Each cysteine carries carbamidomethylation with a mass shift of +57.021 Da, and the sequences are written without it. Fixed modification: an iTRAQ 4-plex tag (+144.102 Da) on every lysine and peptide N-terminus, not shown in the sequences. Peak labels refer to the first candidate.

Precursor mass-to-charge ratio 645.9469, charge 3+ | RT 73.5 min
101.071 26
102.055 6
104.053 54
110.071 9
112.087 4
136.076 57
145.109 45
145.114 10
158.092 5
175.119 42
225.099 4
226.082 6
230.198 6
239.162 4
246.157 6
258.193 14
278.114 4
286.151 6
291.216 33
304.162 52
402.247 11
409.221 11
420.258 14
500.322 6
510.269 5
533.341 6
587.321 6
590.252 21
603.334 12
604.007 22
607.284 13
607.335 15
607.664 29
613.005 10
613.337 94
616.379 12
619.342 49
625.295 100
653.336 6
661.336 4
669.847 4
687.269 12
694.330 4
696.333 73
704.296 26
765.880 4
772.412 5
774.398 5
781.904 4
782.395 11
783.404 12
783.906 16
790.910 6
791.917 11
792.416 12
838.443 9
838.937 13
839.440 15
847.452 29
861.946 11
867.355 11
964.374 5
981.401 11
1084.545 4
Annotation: 101.07 -> Imm-Q, 102.06 -> Imm-E, 104.05 -> Imm-M, 112.09 -> Imm-R-NH3, 136.08 -> Imm-Y, 145.11 -> whole tag, 158.09 -> y1-NH3, 175.12 -> y1, 246.16 -> b1, 278.11 -> NY internal, 286.15 -> y2-H2O, 304.16 -> y2, 409.22 -> b2, 510.27 -> b3, 590.25 -> y5, 607.28 -> b4-H2O, 625.30 -> b4, 687.27 -> y6-NH3, 696.33 -> b5, 704.30 -> y6, 867.36 -> y7, 964.37 -> y8-NH3, 981.40 -> y8
Interpretation: TYTDAMQNYNGNDER 0.99
Mods: only the fixed ones | Elemental formula: C76[13C]3H118N23[15N]O31S | Precursor mass error: +0.1 ppm | Share of listed intensity explained: 52% | Backbone bonds with an ion: 11 of 14 | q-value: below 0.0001 | Source protein: Tetraspanin-7 (Tspan7, Q62283) | Protein positions: 123-137 | Precursor neutral mass: 1934.819 Da

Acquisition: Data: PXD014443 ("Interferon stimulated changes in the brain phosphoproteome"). Material from Mus musculus was analysed. Experimental condition: material: primary astrocytes; extract: singly phosphorylated peptides; fraction: 2. The peptides come from proteins digested with trypsin. The experiment used Q Exactive as its mass spectrometer.